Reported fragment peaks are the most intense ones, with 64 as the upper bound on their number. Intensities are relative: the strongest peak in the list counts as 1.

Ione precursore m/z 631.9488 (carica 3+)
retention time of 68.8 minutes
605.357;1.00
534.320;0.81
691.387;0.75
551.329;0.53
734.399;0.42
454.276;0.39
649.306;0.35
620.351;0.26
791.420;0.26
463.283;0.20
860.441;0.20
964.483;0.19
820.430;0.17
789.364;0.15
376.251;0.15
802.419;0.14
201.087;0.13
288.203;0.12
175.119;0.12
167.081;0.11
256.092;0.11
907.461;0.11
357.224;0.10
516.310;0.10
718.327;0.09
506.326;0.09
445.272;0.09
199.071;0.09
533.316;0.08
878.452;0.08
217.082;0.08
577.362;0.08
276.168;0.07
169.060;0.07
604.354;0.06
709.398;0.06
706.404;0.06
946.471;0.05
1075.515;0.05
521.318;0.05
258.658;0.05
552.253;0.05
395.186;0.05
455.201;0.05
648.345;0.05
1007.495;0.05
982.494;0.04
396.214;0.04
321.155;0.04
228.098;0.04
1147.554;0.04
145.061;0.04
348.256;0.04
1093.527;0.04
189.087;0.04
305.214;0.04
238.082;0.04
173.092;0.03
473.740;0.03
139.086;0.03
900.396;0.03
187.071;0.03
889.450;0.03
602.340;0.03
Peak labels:
145.061 int GS
169.060 int EG-H2O
173.092 int AE-CO
175.119 y1
187.071 int EG
189.087 int SE-CO
199.071 int SE-H2O
201.087 int AE
217.082 int SE
276.168 y5-H3PO4 2+
288.203 y2
305.214 intact tag
348.256 a1
357.224 y3-H3PO4
376.251 b1
395.186 y7-H3PO4 2+
445.272 b2-H2O
454.276 y4-H3PO4
455.201 y3
463.283 b2
506.326 a3
516.310 b3-H2O
534.320 b3
551.329 y5-H3PO4
552.253 y4
577.362 a4
605.357 b4
649.306 y5
706.404 a5
718.327 y6-H3PO4
734.399 b5
789.364 y7-H3PO4
791.420 b6
860.441 b7-H2O
878.452 b7
1007.495 b8
1147.554 b10-H3PO4
Candidates:
* [+304.2071]-ASAAEGSEAS[+79.9663]PPS[+79.9663]LR (confidence 99%)
Chemical formula: C66[13C]7H123N19[15N]2O33P2 | Calculated monoisotopic mass: 1892.8243 Da | Precursor mass error: +0.1 ppm | Bond coverage: 13 of 14 | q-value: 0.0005 | Protein: Kelch repeat and BTB domain containing 11 (Kbtbd11, D4A5J1) | Location: 61-75 | Protein's organism: Rattus norvegicus

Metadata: The sample was prepared from Rattus norvegicus. Conditions of this sample: material: hippocampus; time: aged (70 weeks old at start); extract: phosphopeptide enrichment; tmt mix: ethanol gavage and water gavage rats; fraction: 11. The protein sample was treated with trypsin for digestion. Recorded on Q Exactive HF.